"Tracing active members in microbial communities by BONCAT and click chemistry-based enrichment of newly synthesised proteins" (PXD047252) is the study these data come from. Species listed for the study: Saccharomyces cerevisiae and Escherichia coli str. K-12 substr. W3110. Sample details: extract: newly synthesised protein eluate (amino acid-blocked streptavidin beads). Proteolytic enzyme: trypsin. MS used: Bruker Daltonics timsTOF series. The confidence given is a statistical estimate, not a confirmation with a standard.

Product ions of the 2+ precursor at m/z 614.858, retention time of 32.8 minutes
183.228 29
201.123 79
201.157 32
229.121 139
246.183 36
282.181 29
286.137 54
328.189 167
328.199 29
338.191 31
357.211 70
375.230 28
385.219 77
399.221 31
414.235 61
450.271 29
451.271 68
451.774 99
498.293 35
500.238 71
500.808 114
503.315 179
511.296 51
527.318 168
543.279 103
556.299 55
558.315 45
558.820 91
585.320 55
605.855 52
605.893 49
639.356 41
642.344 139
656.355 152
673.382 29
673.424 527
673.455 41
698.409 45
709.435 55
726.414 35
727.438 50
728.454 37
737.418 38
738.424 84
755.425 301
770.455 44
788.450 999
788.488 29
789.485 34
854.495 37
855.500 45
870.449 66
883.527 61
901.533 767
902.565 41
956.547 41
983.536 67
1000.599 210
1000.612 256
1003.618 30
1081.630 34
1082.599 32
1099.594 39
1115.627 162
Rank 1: LDVLDGLKEVK, probability 0.99
Modifications: none | Elemental formula: C55H97N13O18 | Intensity explained: 62% | Bond coverage: 9 of 10 | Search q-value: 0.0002 | Source protein: Adenylosuccinate synthetase (purA, P0A7D6) | Location: 333-343 | Taxon: Escherichia coli | Observed mass: 1227.701 Da | Residues the ladder does not order: G6-L7
Assigned peaks: y2 (246.183), y3 (375.230), y4 (503.315), y6 (673.424), y7 (788.450), y8 (901.533), y8²⁺ (451.271), y9 (1000.599), y9²⁺ (500.808), y10 (1115.627), y10²⁺ (558.315), b2 (229.121), b3 (328.189), b5 (556.299), b7 (726.414), b8 (854.495), b9 (983.536), b10 (1082.599), y3-H2O (357.211), y7-H2O (770.455), y8-H2O (883.527), a2 (201.123), a7 (698.409), precursor-H2O²⁺ (605.855), internal LDG (286.137), internal LDGL (399.221), internal DGLK (414.235)